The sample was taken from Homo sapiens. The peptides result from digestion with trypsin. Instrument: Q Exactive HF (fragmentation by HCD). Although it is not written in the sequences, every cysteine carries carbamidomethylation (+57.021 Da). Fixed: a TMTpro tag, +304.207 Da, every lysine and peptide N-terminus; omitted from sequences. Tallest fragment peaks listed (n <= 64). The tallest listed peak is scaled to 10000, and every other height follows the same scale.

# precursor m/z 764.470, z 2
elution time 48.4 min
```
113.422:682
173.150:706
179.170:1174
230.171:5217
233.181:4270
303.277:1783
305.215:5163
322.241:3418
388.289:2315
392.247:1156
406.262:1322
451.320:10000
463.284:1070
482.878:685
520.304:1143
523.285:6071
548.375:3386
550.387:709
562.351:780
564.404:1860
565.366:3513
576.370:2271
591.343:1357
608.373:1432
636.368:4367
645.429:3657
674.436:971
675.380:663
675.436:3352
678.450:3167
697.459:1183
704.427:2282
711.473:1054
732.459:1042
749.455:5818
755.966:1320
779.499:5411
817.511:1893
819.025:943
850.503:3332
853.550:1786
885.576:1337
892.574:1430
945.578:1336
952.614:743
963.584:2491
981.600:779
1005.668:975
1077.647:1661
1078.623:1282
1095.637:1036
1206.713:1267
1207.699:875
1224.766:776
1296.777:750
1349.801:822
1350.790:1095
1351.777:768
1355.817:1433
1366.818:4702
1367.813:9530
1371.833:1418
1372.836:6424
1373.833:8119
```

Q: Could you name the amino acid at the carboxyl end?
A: Lysine, written K.

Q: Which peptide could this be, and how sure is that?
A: W[+31.9898]LITLNK, probable

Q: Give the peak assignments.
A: 451.320: y1, 565.366: y2, 678.450: y3, 779.499: y4, 892.574: y5, 1005.668: y6, 523.285: b1, 636.368: b2, 749.455: b3, 850.503: b4, 963.584: b5, 945.578: b5-H2O, 608.373: a2, 755.966: p-NH3++, 305.215: intact tag

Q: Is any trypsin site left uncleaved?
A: No.

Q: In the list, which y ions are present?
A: y1, y2, y3, y4, y5 and y6.

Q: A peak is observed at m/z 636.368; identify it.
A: m/z 636.368 is labelled b2, which refers to the first 2 residues (WL), charge 1+.

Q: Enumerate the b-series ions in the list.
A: b1, b2, b3, b4 and b5.